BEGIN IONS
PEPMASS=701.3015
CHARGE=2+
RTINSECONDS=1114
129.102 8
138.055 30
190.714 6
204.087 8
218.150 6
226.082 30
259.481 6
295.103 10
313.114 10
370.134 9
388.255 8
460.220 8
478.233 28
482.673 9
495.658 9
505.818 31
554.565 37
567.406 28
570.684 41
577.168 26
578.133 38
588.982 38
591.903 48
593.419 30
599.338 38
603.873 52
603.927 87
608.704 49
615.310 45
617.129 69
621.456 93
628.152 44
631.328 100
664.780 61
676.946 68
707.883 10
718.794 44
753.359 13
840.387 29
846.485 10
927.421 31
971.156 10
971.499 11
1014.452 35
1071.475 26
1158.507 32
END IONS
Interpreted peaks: [(218.15, "y(2) +AK"), (478.23, "y(4) +EM"), (753.36, "y(6) +FQ"), (840.39, "y(7) +S"), (927.42, "y(8) +S"), (1014.45, "y(9) +S"), (1071.48, "y(10) +G"), (1158.51, "y(11) +S"), (129.10, "y(1)-H2O"), (460.22, "y(4)-H2O"), (226.08, "b(2)-H2O"), (313.11, "b(3)-H2O"), (370.13, "b(4)-H2O")]
Proposed sequence: ENSGSSSFQEMAK
Est. probability: 0.99
Competing matches: none close
PTMs: none; Monoisotopic mass: 1400.5878 Da; Matched intensity: 18%; Precursor neutral mass: 1400.588 Da; Stretches of unproven order: E1-N2, F8-Q9, E10-M11, A12-K13

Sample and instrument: Taxon: Spironucleus salmonicida. Native anti-HA co-immunoprecipitation from wild-type and HA-CHC transgenic S. salmonicida trophozoites without cross-linking; SDS-PAGE, Instant blue staining, in-gel trypsin digestion; label-free LC-MS/MS on Orbitrap Fusion Lumos; Scaffold spectral-count filtering. Peptides were produced with trypsin as the protease. Instrument: Orbitrap Fusion Lumos.